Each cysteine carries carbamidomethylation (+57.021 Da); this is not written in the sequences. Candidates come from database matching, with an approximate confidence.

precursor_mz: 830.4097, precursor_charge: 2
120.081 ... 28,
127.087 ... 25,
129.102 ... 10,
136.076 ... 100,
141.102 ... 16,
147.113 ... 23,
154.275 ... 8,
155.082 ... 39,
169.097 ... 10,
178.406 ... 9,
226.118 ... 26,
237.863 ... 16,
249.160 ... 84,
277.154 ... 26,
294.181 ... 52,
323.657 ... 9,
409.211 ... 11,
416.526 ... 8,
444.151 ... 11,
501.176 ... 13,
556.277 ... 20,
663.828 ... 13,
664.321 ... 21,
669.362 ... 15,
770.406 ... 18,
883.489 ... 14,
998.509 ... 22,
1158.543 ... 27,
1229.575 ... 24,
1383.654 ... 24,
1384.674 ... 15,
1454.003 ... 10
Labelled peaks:
* 147.113 = y1+ +K
* 294.181 = y2+ +F
* 409.211 = y3+ +D
* 556.277 = y4+ +F
* 669.362 = y5+ +L
* 770.406 = y6+ +T
* 883.489 = y7+ +L
* 998.509 = y8+ +D
* 1158.543 = y9+ +C
* 1229.575 = y10+ +A
* 663.828 = y11++ +P
* 1383.654 = y12+ +G
* 277.154 = b2+ +YL
* 129.102 = y1-H2O+
* 249.160 = a2+
* 127.087 = int GP-CO
* 141.102 = int PA-CO
* 155.082 = int GP
* 169.097 = int PA
* 226.118 = int GPA
* 444.151 = int PACD
* 120.081 = immonium F
* 136.076 = immonium Y
Sequences that fit:
- YLGPACDLTLFDFK - 0.99
Modified residues: only the fixed ones
Calculated mass: 1658.8014 Da
Precursor mass error: +2.1 ppm
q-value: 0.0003
Source protein: Methyl-CpG-binding domain protein 1 (MBD1, Q9UIS9)
Protein's organism: Homo sapiens
Residues the ladder does not order: Y1-L2

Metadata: The sample is from Homo sapiens. Recorded for this sample: strain: HEK293; material: cultured cells; genotype: expressing SELENON R189* nonsense variant (FLAG-tagged); treatment: sodium selenite; dose: 1 µM; extract: whole-cell lysate, gel-separated. The sample was digested using trypsin. For these measurements the instrument was Q Exactive and fragmentation was done by HCD.